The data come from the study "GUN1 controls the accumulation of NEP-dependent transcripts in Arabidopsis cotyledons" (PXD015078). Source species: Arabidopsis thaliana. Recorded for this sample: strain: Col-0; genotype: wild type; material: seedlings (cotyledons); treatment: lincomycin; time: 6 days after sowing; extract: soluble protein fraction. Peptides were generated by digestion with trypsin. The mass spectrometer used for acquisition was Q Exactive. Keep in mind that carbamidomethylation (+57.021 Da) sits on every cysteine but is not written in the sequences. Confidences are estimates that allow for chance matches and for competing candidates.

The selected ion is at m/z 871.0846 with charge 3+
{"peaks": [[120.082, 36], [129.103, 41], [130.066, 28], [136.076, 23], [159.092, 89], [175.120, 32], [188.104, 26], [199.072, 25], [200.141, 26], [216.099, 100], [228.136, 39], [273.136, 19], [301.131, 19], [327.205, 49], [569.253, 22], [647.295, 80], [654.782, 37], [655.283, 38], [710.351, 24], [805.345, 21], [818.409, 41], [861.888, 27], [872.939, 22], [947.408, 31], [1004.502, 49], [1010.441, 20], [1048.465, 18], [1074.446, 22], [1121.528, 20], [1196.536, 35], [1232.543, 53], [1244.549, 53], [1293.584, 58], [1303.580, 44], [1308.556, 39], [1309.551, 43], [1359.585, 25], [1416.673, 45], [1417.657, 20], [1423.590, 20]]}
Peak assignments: 1196.536 [y10] | 1293.584 [y11] | 647.295 [y11^2+] | 1004.502 [b10] | 129.103 [y1-H2O] | 216.099 [int(SGA)] | 120.082 [imm. F] | 136.076 [imm. Y] | 159.092 [imm. W]
Sequences that fit:
1. KFNVGGSGAWVTNPPENYESWSGK, probability 0.60
Observed mass: 2610.232 Da